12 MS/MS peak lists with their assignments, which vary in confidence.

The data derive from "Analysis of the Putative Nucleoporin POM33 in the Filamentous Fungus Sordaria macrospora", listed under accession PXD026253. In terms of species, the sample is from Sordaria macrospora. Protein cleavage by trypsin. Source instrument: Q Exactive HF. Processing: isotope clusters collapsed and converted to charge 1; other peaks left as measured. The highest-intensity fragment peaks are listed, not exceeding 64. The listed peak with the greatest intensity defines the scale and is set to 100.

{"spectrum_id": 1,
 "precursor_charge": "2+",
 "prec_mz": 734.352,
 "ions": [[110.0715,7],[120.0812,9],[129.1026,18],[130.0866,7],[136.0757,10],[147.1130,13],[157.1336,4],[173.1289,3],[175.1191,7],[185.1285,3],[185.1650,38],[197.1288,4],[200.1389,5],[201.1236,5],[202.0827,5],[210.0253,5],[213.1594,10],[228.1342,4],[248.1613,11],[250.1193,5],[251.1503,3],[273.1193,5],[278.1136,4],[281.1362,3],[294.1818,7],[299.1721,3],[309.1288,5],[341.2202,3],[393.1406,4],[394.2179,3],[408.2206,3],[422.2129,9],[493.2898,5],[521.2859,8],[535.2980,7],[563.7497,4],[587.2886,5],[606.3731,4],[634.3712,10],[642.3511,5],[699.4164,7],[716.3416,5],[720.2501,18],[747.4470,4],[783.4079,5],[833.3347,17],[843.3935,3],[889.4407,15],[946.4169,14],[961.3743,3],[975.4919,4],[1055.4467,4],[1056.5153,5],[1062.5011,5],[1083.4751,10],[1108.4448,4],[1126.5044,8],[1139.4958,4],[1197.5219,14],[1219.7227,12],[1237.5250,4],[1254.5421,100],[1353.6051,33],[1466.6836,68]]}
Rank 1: NYDVEM(ox)PVNTIR via the M+1 peak
Confidence: toss-up, 40%
Also possible: another sequence or form - toss-up, 60%
Fragment annotation:
imm(Y) 136.08
y1 175.12
y6 699.42
a2 250.12
b3 393.14
b2 278.11
y8 975.49

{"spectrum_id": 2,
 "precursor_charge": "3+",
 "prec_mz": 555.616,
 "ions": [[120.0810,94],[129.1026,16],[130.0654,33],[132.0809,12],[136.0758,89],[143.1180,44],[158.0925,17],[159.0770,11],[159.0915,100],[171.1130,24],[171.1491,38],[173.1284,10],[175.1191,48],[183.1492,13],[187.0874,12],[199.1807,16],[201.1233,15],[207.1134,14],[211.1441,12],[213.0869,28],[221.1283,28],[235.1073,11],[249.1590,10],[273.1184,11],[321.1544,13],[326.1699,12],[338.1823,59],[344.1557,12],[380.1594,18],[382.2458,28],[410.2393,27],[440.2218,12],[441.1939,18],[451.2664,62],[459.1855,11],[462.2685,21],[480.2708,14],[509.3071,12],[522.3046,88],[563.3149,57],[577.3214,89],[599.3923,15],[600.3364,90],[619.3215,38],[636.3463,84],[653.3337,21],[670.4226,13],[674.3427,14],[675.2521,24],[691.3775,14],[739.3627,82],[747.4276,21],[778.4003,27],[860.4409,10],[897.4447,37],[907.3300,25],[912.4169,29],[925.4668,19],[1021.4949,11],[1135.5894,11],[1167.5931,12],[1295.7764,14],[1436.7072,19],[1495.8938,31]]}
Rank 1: AVFPDLDQSQTSSLR via the M+1 peak
Confidence: near certain, 99%
Mods: none
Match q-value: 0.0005
Fragment annotation:
imm(F) 120.08
y5 563.31
y1 175.12
a2 143.12
y7 778.40
b2 171.11
y4 462.27
y1-17 158.09
y6-17 674.34
y6 691.38
y9 1021.49

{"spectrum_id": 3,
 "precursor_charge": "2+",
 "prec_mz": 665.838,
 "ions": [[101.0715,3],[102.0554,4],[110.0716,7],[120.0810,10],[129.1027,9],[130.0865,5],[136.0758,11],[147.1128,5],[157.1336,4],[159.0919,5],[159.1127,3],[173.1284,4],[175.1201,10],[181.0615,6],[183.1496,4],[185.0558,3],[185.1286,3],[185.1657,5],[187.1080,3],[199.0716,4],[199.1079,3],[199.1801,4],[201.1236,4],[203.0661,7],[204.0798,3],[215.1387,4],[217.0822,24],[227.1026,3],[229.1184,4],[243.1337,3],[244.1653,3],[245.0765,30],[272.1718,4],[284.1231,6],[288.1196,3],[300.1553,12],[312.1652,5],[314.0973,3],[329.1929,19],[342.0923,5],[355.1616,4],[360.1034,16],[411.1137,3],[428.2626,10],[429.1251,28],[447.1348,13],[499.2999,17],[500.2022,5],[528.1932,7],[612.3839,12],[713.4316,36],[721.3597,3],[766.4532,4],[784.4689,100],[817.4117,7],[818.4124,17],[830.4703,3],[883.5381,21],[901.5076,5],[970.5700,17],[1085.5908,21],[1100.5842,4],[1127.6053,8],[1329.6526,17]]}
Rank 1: DEDSVATLAVGPR via the M+1 peak
Confidence: near certain, 99%
Mods: none
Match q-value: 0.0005
Fragment annotation:
y8 784.47
y7 713.43
b2 245.08
b4-18 429.13
a2 217.08
y11 1085.59
y9 883.54
y3 329.19
y5 499.30
y10 970.57
b3 360.10
b4 447.13
y6 612.38
y1 175.12
y4 428.26
b5-18 528.19
internal-DS 203.07
y3-17 312.17
b3-18 342.09
internal-TL 215.14
y2 272.17
internal-LA-28 157.13
y8-18 766.45
imm(E) 102.06
internal-LA 185.13
internal-SV 187.11
internal-SV-28 159.11
internal-DS-18 185.06

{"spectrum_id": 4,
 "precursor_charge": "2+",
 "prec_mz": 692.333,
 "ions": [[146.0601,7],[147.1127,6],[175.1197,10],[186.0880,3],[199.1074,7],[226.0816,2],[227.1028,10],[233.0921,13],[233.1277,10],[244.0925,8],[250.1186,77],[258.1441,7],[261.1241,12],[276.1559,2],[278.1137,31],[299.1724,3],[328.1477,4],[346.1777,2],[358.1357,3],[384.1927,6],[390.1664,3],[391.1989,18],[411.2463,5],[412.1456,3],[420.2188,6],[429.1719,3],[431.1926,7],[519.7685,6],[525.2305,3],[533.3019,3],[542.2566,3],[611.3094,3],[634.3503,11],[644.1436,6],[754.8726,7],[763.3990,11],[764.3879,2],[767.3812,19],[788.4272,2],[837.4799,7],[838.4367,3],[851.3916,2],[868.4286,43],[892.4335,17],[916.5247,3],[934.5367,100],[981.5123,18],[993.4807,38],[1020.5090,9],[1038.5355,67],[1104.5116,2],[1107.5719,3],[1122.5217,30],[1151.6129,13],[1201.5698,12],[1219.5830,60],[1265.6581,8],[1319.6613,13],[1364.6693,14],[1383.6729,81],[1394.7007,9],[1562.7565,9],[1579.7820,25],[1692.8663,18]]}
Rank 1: YPETEETLTSGR via the M+1 peak
Confidence: very likely, 90%
Mods: none
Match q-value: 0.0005
Fragment annotation:
y11 1219.58
y9 993.48
y10 1122.52
y8 892.43
y11-18 1201.57
b2 261.12
y6 634.35
y7 763.40
a2 233.13
y1 175.12
y4 420.22
internal-PET 328.15
y5 533.30
b3 390.17
y10-18 1104.51

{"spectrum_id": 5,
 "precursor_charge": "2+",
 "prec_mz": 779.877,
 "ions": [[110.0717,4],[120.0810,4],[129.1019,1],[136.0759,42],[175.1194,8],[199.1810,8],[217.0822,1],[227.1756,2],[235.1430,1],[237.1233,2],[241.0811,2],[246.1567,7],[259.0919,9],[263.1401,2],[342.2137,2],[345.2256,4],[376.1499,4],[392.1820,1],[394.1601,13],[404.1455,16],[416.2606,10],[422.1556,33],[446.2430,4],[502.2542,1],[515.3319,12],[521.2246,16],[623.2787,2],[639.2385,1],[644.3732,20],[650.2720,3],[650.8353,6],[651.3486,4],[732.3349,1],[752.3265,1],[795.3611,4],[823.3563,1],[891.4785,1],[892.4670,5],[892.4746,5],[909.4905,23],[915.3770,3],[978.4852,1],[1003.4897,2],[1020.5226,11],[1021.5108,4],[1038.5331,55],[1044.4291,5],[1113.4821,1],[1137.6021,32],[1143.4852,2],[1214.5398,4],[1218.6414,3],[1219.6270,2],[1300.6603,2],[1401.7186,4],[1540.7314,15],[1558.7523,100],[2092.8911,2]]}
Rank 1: HMEKMEQ(deam)ERIAR
Confidence: long shot, 35%
Also possible: another sequence or form - likely, 65%
Fragment annotation:
precursor 1558.75
y5 644.37
y4 515.33
y1 175.12
y2 246.16
b8 1044.43
imm(H) 110.07
b7 915.38
y3-17 342.21

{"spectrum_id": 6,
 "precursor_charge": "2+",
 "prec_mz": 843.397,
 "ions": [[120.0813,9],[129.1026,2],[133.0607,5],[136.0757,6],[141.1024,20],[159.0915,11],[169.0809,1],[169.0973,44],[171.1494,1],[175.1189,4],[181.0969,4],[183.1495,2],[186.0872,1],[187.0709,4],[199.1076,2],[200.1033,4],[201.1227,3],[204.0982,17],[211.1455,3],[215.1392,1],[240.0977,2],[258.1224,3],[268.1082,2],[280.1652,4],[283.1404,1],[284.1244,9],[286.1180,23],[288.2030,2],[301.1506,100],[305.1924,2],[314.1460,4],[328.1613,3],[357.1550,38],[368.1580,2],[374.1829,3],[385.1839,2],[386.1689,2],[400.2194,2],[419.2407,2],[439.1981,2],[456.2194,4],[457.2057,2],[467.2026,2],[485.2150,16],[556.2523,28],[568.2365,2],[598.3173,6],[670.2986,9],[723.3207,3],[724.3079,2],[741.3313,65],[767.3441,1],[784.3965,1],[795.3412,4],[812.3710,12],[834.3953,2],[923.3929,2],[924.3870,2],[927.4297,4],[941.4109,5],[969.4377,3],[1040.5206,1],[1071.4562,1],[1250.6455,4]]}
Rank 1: (fo)-AWAQANAAEFPTVPAN
Confidence: very likely, 90%
Mods: formylation on the N-terminus
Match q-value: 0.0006
Fragment annotation:
y3 301.15
b7 741.33
internal-PA 169.10
b3 357.16
b5 556.25
b2 286.12
internal-PA-28 141.10
y2 204.10
b4 485.22
b8 812.37
imm(W) 159.09
imm(F) 120.08
b6 670.30
y3-17 284.12
y6 598.32
b9 941.41
y1 133.06
b8-17 795.34
internal-PT-18 181.10
y2-17 187.07
internal-QAN 314.15
internal-AQ 200.10
a2 258.12
internal-TV 201.12
b7-18 723.32
internal-ANAA 328.16
b7-17 724.31
b2-18 268.11
internal-NAAE 386.17
b9-17 924.39
b4-18 467.20
internal-PT 199.11
precursor-18(2+) 834.40
internal-AQAN 385.18
y4 400.22
b9-18 923.39
y3-18 283.14
b10-17 1071.46
y2-18 186.09

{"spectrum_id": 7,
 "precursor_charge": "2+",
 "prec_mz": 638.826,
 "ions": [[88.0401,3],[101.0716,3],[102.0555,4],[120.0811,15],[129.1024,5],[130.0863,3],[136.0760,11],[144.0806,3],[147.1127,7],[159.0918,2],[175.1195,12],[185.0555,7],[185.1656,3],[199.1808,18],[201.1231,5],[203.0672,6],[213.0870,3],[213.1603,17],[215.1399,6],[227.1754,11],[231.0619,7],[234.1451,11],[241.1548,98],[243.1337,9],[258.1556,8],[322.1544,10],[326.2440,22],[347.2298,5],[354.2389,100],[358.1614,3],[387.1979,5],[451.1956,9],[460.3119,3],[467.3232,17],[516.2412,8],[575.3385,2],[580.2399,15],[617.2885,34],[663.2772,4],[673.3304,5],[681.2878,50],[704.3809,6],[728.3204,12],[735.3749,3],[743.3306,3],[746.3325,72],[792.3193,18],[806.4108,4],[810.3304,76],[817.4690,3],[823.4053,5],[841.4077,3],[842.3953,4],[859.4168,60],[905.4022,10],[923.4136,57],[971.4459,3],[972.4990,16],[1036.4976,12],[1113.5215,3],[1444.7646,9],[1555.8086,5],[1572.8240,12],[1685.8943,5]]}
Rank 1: (fo)-LVLLETEEM(ox)R
Confidence: very likely, 90%
Mods: formylation on the N-terminus and oxidation on M9
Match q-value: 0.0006
Fragment annotation:
b3 354.24
b2 241.15
y6 810.33
y6-64 746.33
y7-64 859.42
y7 923.41
y5 681.29
y5-64 617.29
a3 326.24
internal-LL-28 199.18
y6-18 792.32
b4 467.32
a2 213.16
y8-64 972.50
y4 580.24
y8 1036.50
y1 175.12
internal-LL 227.18
y7-18 905.40
y2 322.15
y3 451.20
internal-LE 243.13
y4-64 516.24
y2-64 258.16
internal-LE-28 215.14
y3-64 387.20
imm(E) 102.06
y5-18 663.28

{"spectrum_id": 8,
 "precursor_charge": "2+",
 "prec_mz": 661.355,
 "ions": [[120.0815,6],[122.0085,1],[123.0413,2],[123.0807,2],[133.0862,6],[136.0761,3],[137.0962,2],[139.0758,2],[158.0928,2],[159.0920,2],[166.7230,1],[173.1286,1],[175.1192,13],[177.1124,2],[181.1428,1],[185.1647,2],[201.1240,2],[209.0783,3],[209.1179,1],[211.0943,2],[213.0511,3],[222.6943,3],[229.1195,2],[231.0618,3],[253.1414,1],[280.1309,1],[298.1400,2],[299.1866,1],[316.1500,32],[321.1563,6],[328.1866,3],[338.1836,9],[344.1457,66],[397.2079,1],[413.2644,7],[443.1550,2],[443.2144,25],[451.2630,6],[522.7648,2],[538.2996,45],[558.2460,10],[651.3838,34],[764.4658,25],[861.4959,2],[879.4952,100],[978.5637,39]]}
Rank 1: (fo)-SDLVDLLSLYR
Confidence: very likely, 85%
Also possible: another sequence or form - long shot, 15%
Mods: formylation on the N-terminus
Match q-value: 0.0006
Fragment annotation:
y7 879.50
b3 344.15
y4 538.30
y8 978.56
y5 651.38
a3 316.15
b4 443.21
y6 764.47
y1 175.12
b5 558.25
y2 338.18
y2-17 321.16
y3 451.26
b2 231.06
internal-DLV 328.19
imm(Y) 136.08
b2-18 213.05
internal-LS 201.12
y1-17 158.09
internal-DL 229.12
internal-LS-28 173.13

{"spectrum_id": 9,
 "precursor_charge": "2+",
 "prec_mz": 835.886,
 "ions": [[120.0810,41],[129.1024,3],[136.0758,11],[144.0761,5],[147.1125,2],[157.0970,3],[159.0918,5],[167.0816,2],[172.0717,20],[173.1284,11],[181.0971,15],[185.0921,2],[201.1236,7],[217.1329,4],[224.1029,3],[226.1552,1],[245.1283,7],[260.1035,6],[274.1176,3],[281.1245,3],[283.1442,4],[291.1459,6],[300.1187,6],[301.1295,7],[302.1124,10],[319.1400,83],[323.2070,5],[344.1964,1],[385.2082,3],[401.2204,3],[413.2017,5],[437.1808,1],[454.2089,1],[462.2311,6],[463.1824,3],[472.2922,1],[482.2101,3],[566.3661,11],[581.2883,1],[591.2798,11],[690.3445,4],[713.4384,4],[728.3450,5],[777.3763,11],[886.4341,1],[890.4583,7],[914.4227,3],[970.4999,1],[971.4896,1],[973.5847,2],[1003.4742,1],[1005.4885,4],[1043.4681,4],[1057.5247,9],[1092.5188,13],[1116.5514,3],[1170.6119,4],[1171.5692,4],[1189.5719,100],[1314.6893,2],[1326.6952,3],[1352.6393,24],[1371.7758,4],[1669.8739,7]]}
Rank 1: NGFYPSDISVEWEK
Confidence: near certain, 99%
Mods: none
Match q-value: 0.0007
Fragment annotation:
y10 1189.57
b3 319.14
imm(F) 120.08
y11 1352.64
b2 172.07
y9 1092.52
y6 777.38
imm(Y) 136.08
y4 591.28
internal-IS-28 173.13
b3-17 302.11
y7 890.46
internal-IS 201.12
b3-18 301.13
internal-PSD 300.12
y3 462.23
a3 291.15
a2 144.08
imm(W) 159.09
internal-PSDI 413.20
y10-18 1171.57
y8 1005.49
y5 690.34
y1-18 129.10
internal-PS-28 157.10
internal-YPSD 463.18
internal-PS-18 167.08
y1 147.11
internal-PS 185.09

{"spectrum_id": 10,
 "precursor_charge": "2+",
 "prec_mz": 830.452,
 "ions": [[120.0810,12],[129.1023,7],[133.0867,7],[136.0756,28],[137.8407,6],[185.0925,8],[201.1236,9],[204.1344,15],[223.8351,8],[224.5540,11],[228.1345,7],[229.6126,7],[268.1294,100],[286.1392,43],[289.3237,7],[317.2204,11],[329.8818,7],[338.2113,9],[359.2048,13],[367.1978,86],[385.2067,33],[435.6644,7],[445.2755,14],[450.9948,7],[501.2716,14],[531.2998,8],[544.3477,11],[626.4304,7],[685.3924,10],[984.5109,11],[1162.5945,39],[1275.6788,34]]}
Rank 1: (fo)-GVTVLNFDELVQLGK
Confidence: very likely, 85%
Also possible: another sequence or form - long shot, 15%
Mods: formylation on the N-terminus
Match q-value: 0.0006
Fragment annotation:
b3-18 268.13
b4-18 367.20
b3 286.14
y10 1162.59
y11 1275.68
b4 385.21
y2 204.13
y4 445.28
imm(F) 120.08
y5 544.35
y3 317.22
internal-VT 201.12
b2 185.09
internal-LN 228.13
y1-18 129.10

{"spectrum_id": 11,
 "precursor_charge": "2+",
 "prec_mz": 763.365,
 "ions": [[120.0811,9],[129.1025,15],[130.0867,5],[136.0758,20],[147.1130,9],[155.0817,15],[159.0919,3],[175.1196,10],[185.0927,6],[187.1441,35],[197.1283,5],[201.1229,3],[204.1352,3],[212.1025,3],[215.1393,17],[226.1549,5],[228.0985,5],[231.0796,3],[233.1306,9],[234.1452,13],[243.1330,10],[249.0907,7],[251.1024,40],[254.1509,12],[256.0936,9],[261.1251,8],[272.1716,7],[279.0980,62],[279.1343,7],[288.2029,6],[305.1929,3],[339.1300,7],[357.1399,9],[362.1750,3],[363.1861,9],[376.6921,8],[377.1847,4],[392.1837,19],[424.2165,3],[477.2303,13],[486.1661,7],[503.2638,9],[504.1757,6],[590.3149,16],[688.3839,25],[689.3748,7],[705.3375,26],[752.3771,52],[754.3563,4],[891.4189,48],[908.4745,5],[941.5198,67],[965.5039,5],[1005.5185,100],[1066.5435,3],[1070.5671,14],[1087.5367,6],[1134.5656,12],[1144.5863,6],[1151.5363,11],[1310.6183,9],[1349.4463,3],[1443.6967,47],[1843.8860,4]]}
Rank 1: DYIEPGVPYVAM(ox)R
Confidence: near certain, 98%
Mods: oxidation on M12
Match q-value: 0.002
Fragment annotation:
y9 1005.52
y9-64 941.52
b2 279.10
y6 752.38
a2 251.10
y6-64 688.38
imm(Y) 136.08
b3 392.18
y10-64 1070.57
internal-PGV 254.15
y10 1134.57
y1 175.12
y9(2+) 503.26
y6(2+) 376.69
y8 908.47

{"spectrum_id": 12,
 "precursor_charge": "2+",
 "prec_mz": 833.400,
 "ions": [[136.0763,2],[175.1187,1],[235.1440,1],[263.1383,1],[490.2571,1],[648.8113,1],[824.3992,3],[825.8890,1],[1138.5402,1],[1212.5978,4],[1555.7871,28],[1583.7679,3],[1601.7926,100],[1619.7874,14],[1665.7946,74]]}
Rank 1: VYTM(ox)GPPREELS(fo)SR
Confidence: long shot, 20%
Also possible: VYTM(ox)GPPREELSS(fo)R - long shot, 20%; another sequence or form - toss-up, 60%
The peaks do not settle the modification site.
Fragment annotation, assuming the first:
precursor 1665.79
precursor-18(2+) 824.40
imm(Y) 136.08
b2 263.14
y10-17 1138.54
y1 175.12
a2 235.14
y4 490.26